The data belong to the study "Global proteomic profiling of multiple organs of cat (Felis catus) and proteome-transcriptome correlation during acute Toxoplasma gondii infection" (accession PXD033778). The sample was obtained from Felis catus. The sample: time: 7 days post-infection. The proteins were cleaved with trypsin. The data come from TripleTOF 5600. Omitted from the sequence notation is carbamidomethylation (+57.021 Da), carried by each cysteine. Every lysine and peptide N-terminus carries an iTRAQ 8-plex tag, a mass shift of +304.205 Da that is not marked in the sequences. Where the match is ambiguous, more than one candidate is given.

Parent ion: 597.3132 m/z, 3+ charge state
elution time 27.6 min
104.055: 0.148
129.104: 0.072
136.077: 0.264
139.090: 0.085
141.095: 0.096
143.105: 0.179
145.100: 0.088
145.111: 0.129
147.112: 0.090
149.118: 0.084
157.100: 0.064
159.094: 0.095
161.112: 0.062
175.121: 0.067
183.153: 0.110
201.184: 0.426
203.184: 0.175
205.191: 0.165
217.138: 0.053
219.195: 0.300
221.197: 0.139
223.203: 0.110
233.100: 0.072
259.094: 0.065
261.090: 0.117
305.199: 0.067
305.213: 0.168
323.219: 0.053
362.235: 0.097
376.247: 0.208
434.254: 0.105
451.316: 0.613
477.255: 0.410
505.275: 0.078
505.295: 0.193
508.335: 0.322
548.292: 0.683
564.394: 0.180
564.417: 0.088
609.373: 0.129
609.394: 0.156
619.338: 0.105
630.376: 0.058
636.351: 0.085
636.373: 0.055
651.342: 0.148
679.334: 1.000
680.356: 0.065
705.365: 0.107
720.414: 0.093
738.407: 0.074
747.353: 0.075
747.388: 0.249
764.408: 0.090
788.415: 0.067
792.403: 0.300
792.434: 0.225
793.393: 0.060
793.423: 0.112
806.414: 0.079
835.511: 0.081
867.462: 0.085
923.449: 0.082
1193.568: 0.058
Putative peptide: GDAMIMEETGK
Probability correct: 0.99
Modified residues: only the fixed ones
Calculated monoisotopic mass: 1788.9211 Da
Explained intensity: 42%
Backbone bonds with an ion: 9 of 10
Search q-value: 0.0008
Source protein: Peptidase M24 domain-containing protein (PA2G4, A0ABI7ZN17)
Taxon: Felis catus
Order taken from the database: none
Fragment matches:
| m/z | ion |
|---|---|
| 104.055 | Imm-M |
| 305.199 | y3^2 |
| 305.213 | cleaved tag |
| 362.235 | b1 |
| 451.316 | y1 |
| 477.255 | b2 |
| 508.335 | y2 |
| 548.292 | b3 |
| 609.394 | y3 |
| 651.342 | a4 |
| 679.334 | b4 |
| 720.414 | y4-H2O |
| 792.434 | b5 |
| 867.462 | y5 |
| 923.449 | b6 |